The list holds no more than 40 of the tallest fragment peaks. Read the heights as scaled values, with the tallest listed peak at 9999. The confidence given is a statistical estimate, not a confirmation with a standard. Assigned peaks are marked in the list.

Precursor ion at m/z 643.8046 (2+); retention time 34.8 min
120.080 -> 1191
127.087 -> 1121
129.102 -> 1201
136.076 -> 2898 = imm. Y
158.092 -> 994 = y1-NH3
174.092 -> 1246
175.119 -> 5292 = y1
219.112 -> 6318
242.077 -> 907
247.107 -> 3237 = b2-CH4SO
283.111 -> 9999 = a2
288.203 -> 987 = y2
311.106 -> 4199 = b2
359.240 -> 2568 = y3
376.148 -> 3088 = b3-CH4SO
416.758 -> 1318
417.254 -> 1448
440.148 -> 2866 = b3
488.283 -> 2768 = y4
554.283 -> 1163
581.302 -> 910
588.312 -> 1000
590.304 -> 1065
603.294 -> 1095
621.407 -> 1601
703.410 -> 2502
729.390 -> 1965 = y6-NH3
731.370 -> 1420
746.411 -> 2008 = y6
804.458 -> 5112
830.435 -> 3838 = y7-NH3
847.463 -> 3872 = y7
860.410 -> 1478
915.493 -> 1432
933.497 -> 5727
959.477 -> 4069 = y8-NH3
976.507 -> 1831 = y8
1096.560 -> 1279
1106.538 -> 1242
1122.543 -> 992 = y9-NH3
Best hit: M(ox)YETSK(carb)EALR 0.85 or another sequence or form 0.15
Molecular formula: C53H87N15O20S | Share of listed intensity explained: 58% | Bond coverage: 7 of 9 | Species: Salpingoeca rosetta | Residues the ladder does not order: M1-Y2, S5-K6

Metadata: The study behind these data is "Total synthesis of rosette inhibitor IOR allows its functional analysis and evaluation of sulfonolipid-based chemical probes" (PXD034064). Protease: trypsin.